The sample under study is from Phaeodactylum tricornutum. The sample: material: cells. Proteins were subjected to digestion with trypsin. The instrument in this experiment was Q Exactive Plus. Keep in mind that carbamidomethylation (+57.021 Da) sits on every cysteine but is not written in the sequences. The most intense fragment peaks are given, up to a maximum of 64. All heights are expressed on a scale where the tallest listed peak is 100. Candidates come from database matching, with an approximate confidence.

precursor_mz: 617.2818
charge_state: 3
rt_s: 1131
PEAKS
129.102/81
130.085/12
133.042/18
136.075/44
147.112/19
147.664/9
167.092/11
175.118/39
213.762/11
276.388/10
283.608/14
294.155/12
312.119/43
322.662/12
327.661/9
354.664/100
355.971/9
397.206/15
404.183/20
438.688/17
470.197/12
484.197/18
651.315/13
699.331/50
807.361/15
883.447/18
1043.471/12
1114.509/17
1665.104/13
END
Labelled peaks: 129.10 -> y1-H2O | 130.09 -> y1-NH3 | 133.04 -> imm. C(cam) | 136.08 -> imm. Y | 147.11 -> y1 | 283.61 -> b5++ | 312.12 -> b6++ | 397.21 -> y3 | 404.18 -> b8++ | 484.20 -> b9++ | 699.33 -> y6 | 807.36 -> b8 | 883.45 -> y8 | 1043.47 -> y9 | 1114.51 -> y10
Top hit: HSGHM(ox)GIACAISSQSYK
ID confidence: 0.99
Chemical formula: C76H120N24O26S2 | Monoisotopic mass: 1848.8247 Da | Explained intensity: 59% | Protein match: Aminotransferase (PHATRDRAFT_45701, B7FYK5) | Organism: Phaeodactylum tricornutum | Observed mass: 1848.824 Da | Residues the ladder does not order: H1-M5, A10-I11, S12-Q14, S15-Y16